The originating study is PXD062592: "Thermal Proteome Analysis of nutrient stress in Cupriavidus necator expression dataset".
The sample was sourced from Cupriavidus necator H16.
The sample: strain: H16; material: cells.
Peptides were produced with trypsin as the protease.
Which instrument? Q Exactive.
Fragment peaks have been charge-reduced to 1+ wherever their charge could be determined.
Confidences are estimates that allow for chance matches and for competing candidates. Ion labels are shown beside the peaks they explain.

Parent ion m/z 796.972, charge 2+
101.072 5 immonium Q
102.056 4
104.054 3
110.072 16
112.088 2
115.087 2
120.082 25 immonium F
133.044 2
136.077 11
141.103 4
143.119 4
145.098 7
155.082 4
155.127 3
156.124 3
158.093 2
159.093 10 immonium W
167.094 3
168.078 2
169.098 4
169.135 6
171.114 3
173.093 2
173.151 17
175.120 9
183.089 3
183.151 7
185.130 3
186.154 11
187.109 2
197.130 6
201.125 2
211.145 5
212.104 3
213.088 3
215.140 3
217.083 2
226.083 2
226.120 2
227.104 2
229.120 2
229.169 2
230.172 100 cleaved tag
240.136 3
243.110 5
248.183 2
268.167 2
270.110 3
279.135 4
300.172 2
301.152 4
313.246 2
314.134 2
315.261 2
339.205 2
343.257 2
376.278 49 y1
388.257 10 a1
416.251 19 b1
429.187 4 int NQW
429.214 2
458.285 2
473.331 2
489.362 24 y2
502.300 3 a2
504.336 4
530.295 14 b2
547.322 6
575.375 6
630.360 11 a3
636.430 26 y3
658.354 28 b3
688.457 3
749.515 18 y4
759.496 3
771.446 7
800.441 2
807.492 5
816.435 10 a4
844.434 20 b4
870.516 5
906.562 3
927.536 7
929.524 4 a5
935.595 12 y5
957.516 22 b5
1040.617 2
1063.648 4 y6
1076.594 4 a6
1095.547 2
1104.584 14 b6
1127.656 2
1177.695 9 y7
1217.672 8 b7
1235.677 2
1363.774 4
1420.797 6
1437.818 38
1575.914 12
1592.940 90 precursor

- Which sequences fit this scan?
  1) [+229.1629]-WNQWLFLK[+229.1629] (confidence 0.99)

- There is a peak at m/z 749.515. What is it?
  It is y4 at m/z 749.515: the last 4 residues (LFLK), charge 1+.

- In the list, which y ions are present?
  y1, y2, y3, y4, y5, y6 and y7.

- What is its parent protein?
  Leucine--tRNA ligase (leuS, Q0K707), residues 611 to 618.

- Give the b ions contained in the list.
  b1, b2, b3, b4, b5, b6 and b7.